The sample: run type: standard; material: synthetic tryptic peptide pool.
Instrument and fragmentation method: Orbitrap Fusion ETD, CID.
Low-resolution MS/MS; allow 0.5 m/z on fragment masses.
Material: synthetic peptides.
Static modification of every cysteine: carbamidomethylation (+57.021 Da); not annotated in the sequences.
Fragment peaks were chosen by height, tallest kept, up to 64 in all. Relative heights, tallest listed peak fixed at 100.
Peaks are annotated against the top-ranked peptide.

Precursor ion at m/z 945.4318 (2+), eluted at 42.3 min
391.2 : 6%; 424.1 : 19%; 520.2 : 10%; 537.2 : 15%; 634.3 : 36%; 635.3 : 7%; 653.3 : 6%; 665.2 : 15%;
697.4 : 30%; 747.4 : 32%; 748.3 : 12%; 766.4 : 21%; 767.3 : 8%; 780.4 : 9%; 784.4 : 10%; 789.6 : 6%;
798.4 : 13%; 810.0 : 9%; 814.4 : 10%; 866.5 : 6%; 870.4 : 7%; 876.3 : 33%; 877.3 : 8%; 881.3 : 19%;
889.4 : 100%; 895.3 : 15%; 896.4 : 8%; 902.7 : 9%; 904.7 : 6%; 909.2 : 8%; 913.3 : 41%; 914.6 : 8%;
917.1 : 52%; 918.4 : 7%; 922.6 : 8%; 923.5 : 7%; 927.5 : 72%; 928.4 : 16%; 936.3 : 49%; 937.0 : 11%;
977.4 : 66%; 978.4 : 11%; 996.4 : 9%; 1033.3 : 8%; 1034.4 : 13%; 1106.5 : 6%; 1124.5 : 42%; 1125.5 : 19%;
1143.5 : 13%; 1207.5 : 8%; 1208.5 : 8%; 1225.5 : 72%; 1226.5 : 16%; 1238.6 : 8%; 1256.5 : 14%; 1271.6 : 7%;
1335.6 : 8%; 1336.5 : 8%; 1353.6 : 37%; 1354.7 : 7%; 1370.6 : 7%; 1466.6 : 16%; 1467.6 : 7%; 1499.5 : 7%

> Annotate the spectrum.
y3 at 391.2; y4 at 520.2; y5 at 634.3; y6 at 747.4; y7 at 876.3; y8 at 977.4; y9 at 1124.5; y10 at 1225.5; y11 at 1353.6; y12 at 1466.6; y13²⁺ at 798.4; b3 at 424.1; b4 at 537.2; b5 at 665.2; b6 at 766.4; b7 at 913.3; b9 at 1143.5; b10 at 1256.5; b11 at 1370.6; b12 at 1499.5; y9-H2O at 1106.5; y10-H2O at 1207.5; y11-H2O at 1335.6; b7-H2O at 895.3; b8-H2O at 996.4; b10-H2O at 1238.6; prec-H2O²⁺ at 936.3; y5+i at 635.3; b6+i at 767.3; y7+i at 877.3; y8+i at 978.4; y10+i at 1226.5; y11+i at 1354.7; y12+i at 1467.6

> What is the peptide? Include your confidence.
MYELQTFTELNEESR
ID confidence: 99%

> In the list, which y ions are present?
y3, y4, y5, y6, y7, y8, y9, y10, y11, y12 and y13.

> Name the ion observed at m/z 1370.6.
m/z 1370.6 corresponds to b11, i.e. the first 11 residues (MYELQTFTELN), charge 1+.